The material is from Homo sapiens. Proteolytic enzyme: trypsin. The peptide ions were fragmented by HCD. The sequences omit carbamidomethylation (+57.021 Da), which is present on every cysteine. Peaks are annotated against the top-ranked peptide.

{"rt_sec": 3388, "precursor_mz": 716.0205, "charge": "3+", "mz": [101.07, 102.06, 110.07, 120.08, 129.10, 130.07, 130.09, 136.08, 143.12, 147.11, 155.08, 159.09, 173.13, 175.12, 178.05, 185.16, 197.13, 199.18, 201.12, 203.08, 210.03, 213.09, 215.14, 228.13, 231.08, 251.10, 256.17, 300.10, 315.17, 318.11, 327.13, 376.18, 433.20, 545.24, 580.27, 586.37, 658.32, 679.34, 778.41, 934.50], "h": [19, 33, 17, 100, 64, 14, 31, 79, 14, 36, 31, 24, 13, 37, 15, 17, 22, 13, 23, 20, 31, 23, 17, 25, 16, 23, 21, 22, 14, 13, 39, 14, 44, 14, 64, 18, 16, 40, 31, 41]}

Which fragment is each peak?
{"102.06": "immonium E", "120.08": "immonium F", "129.10": "y1-H2O", "130.09": "y1-NH3", "147.11": "y1", "173.13": "int. SL-CO", "201.12": "int. SL", "203.08": "a2", "213.09": "int. PD", "228.13": "int. LN", "231.08": "b2", "256.17": "int. VGV", "300.10": "b3-H2O", "315.17": "int. SLN", "318.11": "b3", "327.13": "int. PDN", "376.18": "y3", "433.20": "y4", "545.24": "b5", "580.27": "y5", "658.32": "b6", "679.34": "y6", "778.41": "y7", "934.50": "y9"}

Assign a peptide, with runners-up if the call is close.
(+42.01)-GMSLNLEPDNVGVVVFGNDK
Reliability: confident